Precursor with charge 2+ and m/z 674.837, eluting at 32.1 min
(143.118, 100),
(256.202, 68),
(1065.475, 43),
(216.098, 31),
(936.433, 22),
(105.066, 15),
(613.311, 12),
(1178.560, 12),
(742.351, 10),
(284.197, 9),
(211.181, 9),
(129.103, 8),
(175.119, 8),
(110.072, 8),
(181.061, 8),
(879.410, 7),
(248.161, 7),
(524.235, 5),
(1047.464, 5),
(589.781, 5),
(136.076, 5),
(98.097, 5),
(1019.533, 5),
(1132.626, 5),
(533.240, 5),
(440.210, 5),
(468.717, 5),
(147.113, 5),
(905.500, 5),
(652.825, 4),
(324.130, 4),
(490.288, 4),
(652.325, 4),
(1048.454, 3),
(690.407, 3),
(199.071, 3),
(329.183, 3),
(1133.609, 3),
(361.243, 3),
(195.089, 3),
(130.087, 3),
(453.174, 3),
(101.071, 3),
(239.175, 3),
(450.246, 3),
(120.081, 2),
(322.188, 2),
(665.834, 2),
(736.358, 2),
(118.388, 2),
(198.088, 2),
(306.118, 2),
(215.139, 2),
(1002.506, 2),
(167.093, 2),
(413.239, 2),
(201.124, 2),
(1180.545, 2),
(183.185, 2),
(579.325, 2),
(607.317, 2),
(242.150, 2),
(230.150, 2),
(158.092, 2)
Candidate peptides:
1. [+57.0215]-LIEGHEYQFR, favoured, 80%
Neutral mass: 1347.659 Da
Assigned peaks: y1 at 175.12 | y2 at 322.19 | y3 at 450.25 | y4 at 613.31 | y5 at 742.35 | y6 at 879.41 | y6^2 at 440.21 | y7 at 936.43 | y7^2 at 468.72 | y8 at 1065.48 | y8^2 at 533.24 | y9 at 1178.56 | y9^2 at 589.78 | b2 at 284.20 | b3 at 413.24 | b5 at 607.32 | b6 at 736.36 | y1-NH3 at 158.09 | y8-H2O at 1047.46 | y8-NH3 at 1048.45 | y8-H2O^2 at 524.24 | a1 at 143.12 | a2 at 256.20 | a5 at 579.33 | precursor-H2O^2 at 665.83 | int. GH-CO at 167.09 | int. GH at 195.09 | int. EGH-H2O at 306.12 | int. EGH at 324.13 | int. EGHE at 453.17 | Q immonium at 101.07 | H immonium at 110.07 | F immonium at 120.08 | Y immonium at 136.08

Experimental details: Organism: Sus scrofa domesticus. Sample conditions: material: decellularized heart extracellular matrix hydrogel. Proteins were subjected to digestion with trypsin. Fragmentation: HCD; instrument: Q Exactive HF.